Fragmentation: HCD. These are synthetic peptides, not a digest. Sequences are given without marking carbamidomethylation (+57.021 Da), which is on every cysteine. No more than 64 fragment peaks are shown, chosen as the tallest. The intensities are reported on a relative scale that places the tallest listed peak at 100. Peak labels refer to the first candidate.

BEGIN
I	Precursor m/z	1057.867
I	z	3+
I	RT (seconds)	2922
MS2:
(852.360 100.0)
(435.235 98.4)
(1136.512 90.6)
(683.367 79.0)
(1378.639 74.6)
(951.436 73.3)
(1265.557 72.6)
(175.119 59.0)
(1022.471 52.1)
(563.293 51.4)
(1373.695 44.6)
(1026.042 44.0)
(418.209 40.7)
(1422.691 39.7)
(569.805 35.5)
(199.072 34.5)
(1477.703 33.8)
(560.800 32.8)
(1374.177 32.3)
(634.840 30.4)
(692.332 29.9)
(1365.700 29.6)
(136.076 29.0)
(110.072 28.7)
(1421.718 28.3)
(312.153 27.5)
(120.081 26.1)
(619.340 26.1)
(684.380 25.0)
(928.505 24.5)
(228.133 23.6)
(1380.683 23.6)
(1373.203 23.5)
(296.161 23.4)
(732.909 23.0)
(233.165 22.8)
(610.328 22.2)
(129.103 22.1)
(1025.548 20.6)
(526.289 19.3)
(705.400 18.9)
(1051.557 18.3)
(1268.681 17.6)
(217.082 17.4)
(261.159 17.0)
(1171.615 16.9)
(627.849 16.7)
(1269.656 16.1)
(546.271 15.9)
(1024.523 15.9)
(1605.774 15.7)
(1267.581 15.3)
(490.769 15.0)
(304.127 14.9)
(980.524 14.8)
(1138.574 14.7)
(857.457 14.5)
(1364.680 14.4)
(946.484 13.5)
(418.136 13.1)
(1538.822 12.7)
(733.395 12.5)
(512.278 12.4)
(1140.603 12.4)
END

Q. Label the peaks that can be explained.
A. 175.119 -> y1, 435.235 -> y3, 563.293 -> y4, 692.332 -> y5, 852.360 -> y6, 951.436 -> y7, 1022.471 -> y8, 1136.512 -> y9, 1265.557 -> y10, 1378.639 -> y11, 1477.703 -> y12, 1605.774 -> y13, 1373.203 -> y23 2+, 1421.718 -> y24 2+, 217.082 -> b2, 418.209 -> y3-NH3, 546.271 -> y4-NH3, 1364.680 -> y23-NH3 2+, 199.072 -> b2-H2O, 312.153 -> b3-H2O, 228.133 -> internal-VQ, 418.136 -> internal-CEQ, 136.076 -> immonium Y, 1373.695 -> y23 2+ isotope

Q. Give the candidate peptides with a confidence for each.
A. ESLPPPYRLQQASVQVLENAVCEQPYR
Confidence in the match: 0.99

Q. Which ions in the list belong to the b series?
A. b2.

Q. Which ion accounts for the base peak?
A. Peak at m/z 852.360, assigned y6: the last 6 residues (CEQPYR), charge 1+.

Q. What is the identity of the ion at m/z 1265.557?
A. It is y10 at m/z 1265.557: the last 10 residues (ENAVCEQPYR), charge 1+.

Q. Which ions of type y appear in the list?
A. y1, y3, y4, y5, y6, y7, y8, y9, y10, y11, y12, y13, y23 and y24.